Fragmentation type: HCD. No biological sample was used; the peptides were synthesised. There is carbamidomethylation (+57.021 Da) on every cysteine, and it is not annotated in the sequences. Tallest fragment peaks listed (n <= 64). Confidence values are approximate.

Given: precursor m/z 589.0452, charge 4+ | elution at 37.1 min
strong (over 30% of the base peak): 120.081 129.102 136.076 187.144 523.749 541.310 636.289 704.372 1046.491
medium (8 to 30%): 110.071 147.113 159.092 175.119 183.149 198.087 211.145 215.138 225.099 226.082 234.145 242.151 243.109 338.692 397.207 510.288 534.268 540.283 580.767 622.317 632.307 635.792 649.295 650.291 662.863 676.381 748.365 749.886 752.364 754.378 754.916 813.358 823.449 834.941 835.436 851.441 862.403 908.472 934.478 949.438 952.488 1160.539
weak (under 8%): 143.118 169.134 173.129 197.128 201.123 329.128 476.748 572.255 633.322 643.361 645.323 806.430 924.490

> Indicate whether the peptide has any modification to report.
Nope.

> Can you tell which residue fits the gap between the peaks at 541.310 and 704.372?
The spacing comes out at 163.062. That corresponds to tyrosine (Y), residue mass 163.063.

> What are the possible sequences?
GRIVDYFTIQNPSNVDHYSK [secure]

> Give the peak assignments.
147.113 y1 | 234.145 y2 | 397.207 y3 | 534.268 y4 | 649.295 y5 | 748.365 y6 | 862.403 y7 | 949.438 y8 | 1046.491 y9 | 523.749 y9 2+ | 1160.539 y10 | 580.767 y10 2+ | 541.310 b5 | 704.372 b6 | 851.441 b7 | 952.488 b8 | 476.748 b8 2+ | 129.102 y1-H2O | 572.255 y10-NH3 2+ | 635.792 y11-H2O 2+ | 636.289 y11-NH3 2+ | 934.478 b8-H2O | 676.381 a6 | 823.449 a7 | 924.490 a8 | 187.144 int(TI-CO) | 197.128 int(TI-H2O) | 215.138 int(TI) | 242.151 int(IQ) | 243.109 int(QN) | 650.291 int(PSNVDH) | 110.071 Imm-H | 120.081 Imm-F | 136.076 Imm-Y

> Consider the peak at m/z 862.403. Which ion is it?
The identity of the m/z 862.403 peak is y7: the last 7 residues (NVDHYSK), charge 1+.

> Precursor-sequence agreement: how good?
Theoretical m/z = 589.0447, thus error = +0.8 ppm.